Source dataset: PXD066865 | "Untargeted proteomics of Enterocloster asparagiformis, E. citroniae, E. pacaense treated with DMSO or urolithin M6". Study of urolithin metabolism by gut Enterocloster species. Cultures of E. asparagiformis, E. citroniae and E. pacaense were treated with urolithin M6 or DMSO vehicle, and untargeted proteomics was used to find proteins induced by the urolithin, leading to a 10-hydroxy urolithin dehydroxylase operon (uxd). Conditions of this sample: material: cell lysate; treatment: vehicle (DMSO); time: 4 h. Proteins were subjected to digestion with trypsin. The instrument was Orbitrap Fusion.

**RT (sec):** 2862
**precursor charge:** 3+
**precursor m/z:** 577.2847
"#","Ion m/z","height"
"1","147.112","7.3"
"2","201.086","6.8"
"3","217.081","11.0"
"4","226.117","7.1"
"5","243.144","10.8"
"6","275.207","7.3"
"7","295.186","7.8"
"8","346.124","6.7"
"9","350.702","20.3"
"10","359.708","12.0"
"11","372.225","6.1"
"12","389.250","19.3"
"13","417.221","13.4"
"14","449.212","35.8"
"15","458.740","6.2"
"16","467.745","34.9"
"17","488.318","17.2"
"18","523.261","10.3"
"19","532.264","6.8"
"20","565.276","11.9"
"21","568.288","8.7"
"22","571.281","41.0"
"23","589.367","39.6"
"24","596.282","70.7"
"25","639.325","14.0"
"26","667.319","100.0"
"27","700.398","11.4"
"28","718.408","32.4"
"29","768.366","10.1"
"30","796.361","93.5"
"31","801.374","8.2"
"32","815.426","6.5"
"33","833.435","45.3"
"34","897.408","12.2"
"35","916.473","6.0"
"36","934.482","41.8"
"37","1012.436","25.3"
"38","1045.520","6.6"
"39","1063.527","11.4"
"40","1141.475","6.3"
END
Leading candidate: REYFAETDETVNKK, 99%
Mods: none; Elemental formula: C75H116N20O27; Mass error: +0.2 ppm; Cleavages seen: 11 of 13; Order not fixed by the main ion series: R1-Y3
Ions assigned: 147.112: y1+, 201.086: internal-AE, 217.081: internal-TD, 243.144: internal-NK, 275.207: y2+, 295.186: y5++, 346.124: internal-ETD, 350.702: y6-H2O++, 359.708: y6++, 372.225: y3-NH3+, 389.250: y3+, 417.221: y7++, 449.212: b3+, 458.740: y8-H2O++, 467.745: y8++, 488.318: y4+, 523.261: y9-H2O++, 532.264: y9++, 568.288: a4+, 571.281: parent-H2O+++, 589.367: y5+, 596.282: b4+, 639.325: a5+, 667.319: b5+, 700.398: y6-H2O+, 718.408: y6+, 768.366: a6+, 796.361: b6+, 815.426: y7-H2O+, 833.435: y7+, 897.408: b7+, 916.473: y8-H2O+, 934.482: y8+, 1012.436: b8+, 1045.520: y9-H2O+, 1063.527: y9+, 1141.475: b9+